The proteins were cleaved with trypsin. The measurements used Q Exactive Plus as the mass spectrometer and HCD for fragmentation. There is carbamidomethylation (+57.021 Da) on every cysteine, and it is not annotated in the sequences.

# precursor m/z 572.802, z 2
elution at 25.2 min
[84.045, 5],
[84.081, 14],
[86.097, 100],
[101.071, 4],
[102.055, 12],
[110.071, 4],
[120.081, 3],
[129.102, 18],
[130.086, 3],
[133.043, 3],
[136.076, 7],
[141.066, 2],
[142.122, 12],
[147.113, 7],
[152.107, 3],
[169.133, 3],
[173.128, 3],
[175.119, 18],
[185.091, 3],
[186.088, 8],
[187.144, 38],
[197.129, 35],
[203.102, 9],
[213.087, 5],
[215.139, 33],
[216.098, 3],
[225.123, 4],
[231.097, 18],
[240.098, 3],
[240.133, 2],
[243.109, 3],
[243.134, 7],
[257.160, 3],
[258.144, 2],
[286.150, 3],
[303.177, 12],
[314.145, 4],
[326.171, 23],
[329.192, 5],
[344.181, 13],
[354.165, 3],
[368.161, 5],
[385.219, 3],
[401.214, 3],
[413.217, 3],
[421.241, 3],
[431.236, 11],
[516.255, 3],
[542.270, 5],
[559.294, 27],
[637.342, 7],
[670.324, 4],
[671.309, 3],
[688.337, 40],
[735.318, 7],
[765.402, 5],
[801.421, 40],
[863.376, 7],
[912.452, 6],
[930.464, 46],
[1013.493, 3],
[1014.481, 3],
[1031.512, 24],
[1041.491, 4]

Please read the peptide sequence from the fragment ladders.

The neutral mass calculated from the precursor m/z 572.802 and charge 2+ is 1143.589 Da.

y-ion series, C-terminus onward, starting at 19.018 (water plus a proton):
y1 175.119: +156.101 = R
y2 303.177: +128.058 = Q
y3 431.236: +128.059 = Q
y4 559.294: +128.058 = Q
y5 688.337: +129.043 = E
y6 801.421: +113.084 = L/I
y7 930.464: +129.043 = E
y8 1031.512: +101.048 = T
Last y ion to whole peptide (MH+): 113.08 = L/I

Starting from a proton (1.007), the b series reads from the N-terminus:
b2 215.139: +214.132 = a gap, perhaps L/I + T
b3 344.181: +129.042 = E

Spectrum assigned to ITELEQQQR (calc. 1143.588 Da). The mass differences alone cannot distinguish L from I.

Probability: 0.99
Ion assignments: imm L/I = 86.097; y7 = 930.464; y5 = 688.337; y6 = 801.421; a2 = 187.144; b2-H2O = 197.129; b2 = 215.139; y4 = 559.294; y8 = 1031.512; b3-H2O = 326.171; internal TE = 231.097; y1 = 175.119; b3 = 344.181; imm E = 102.055; y2 = 303.177; y3 = 431.236; internal TE-CO = 203.102; internal EL = 243.134; y7-H2O = 912.452; imm E-H2O = 84.045; y4-NH3 = 542.270; internal TE-H2O = 213.087; imm Q = 101.071; y5-H2O = 670.324; internal EL-H2O = 225.123; y6++ = 401.214; y5-NH3 = 671.309; y8++ = 516.255; y2-NH3 = 286.150; y8-NH3 = 1014.481; y8-H2O = 1013.493